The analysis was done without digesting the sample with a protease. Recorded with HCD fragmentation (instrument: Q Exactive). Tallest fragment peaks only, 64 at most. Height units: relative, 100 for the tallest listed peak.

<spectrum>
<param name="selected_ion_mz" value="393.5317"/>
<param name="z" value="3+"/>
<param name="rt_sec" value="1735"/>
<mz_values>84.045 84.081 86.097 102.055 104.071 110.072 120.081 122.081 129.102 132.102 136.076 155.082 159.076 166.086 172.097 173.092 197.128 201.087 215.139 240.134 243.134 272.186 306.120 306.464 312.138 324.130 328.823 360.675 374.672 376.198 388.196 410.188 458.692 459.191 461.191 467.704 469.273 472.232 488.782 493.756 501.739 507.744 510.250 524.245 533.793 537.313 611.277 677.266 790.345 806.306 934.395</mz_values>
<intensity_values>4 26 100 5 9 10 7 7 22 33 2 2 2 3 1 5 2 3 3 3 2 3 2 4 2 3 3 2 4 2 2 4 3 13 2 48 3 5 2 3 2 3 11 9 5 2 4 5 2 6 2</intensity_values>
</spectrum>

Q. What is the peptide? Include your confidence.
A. KESEHHADLL 99%

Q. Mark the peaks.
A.
m/z 84.045: E-H2O immonium
m/z 84.081: K-NH3 immonium
m/z 86.097: L/I immonium
m/z 102.055: E immonium
m/z 110.072: H immonium
m/z 132.102: y(1)
m/z 173.092: b(3)++
m/z 240.134: b(2)-H2O
m/z 324.130: int. HAD
m/z 374.672: b(6)++
m/z 410.188: b(7)++
m/z 458.692: b(8)-H2O++
m/z 459.191: b(8)-NH3++
m/z 461.191: int. HHAD
m/z 467.704: b(8)++
m/z 524.245: b(9)++
m/z 611.277: b(5)
m/z 934.395: b(8)

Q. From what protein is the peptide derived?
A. Centromere protein F (CENPF, P49454), residues 2325 to 2334.

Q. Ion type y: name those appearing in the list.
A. y1.

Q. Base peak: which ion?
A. The peak at m/z 86.097 is the ion L/I immonium, which here means the immonium ion of leucine or isoleucine.